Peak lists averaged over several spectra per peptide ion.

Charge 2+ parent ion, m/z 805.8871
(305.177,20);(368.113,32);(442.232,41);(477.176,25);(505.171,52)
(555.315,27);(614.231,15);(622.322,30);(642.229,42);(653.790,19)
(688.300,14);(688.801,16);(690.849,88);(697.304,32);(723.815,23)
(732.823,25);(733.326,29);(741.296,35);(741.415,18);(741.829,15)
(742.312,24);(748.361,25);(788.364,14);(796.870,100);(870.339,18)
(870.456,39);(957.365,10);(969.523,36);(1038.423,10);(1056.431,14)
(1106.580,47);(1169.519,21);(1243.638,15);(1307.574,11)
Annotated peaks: y3 = 305.18; b3 = 368.11; y4 = 442.23; a4 = 477.18; b4 = 505.17; y5 = 555.32; a5 = 614.23; y11++ = 622.32; b5 = 642.23; b11++ = 653.79; b12-H2O++ = 688.30; b12-H2O++ iso1 = 688.80; y12++ = 690.85; b12++ = 697.30; b13-H2O++ = 723.82; b13++ = 732.82; b13++ iso1 = 733.33; b6 = 741.30; y7 = 741.42; b6 iso1 = 742.31; y13++ = 748.36; prec-H2O++ = 796.87; b7 = 870.34; y8 = 870.46; b8 = 957.37; y9 = 969.52; b9-H2O = 1038.42; b9 = 1056.43; y10 = 1106.58; b10 = 1169.52; y11 = 1243.64
Sequence: DDHHHVESVLHSAK
ID confidence: 99%
Modifications: none | Order not shown by the fragments: none

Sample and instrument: The biological source of the sample is Zea mays. Fragmentation = CID.